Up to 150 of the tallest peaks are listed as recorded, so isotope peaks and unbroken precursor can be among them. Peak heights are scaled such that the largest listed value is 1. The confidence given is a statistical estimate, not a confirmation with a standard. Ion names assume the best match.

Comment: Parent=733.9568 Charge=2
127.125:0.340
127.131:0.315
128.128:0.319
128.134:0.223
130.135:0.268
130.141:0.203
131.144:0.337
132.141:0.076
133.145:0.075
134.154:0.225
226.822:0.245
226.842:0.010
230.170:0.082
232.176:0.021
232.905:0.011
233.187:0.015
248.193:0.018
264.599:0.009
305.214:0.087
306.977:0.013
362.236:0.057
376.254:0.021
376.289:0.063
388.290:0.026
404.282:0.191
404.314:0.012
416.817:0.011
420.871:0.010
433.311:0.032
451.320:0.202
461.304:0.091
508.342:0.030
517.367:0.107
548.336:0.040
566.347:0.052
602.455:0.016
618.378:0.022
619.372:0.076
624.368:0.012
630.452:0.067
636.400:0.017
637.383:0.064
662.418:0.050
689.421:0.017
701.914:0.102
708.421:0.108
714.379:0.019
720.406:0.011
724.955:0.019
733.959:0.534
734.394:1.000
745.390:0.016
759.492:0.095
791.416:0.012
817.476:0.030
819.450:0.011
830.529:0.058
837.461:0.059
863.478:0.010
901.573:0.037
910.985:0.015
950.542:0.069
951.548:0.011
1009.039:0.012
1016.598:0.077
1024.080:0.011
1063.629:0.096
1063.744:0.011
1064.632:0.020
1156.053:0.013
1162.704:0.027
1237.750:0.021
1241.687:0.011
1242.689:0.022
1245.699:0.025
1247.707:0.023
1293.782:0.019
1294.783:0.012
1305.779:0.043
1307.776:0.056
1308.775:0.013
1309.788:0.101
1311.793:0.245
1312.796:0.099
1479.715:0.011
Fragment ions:
- 451.320: y1
- 566.347: y2
- 637.383: y3
- 708.421: y4
- 837.461: y5
- 950.542: y6
- 1063.629: y7
- 404.282: b1
- 517.367: b2
- 630.452: b3
- 759.492: b4
- 830.529: b5
- 901.573: b6
- 1016.598: b7
- 433.311: y1-H2O
- 548.336: y2-H2O
- 619.372: y3-H2O
- 819.450: y5-H2O
- 376.289: a1
- 602.455: a3
- 724.955: precursor-H2O++
- 733.959: precursor++
- 305.214: tag ion
- 127.125: reporter
- 127.131: reporter
- 128.128: reporter
- 128.134: reporter
- 130.135: reporter
- 130.141: reporter
- 131.144: reporter
- 132.141: reporter
- 133.145: reporter
- 134.154: reporter
- 951.548: y6 13C
- 1064.632: y7 13C
Call: [+304.2071]-VLLEAADK[+304.2071]
ID confidence: 99%
PTMs: a TMTpro tag on the N-terminus and a TMTpro tag on K8; Elemental formula: C54[13C]14H117N11[15N]4O19; Matched intensity: 62%; Bond coverage: 7 of 7; Residues whose order the peaks leave open: none

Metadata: Proteolysis: trypsin. Data acquired on Orbitrap Fusion Lumos.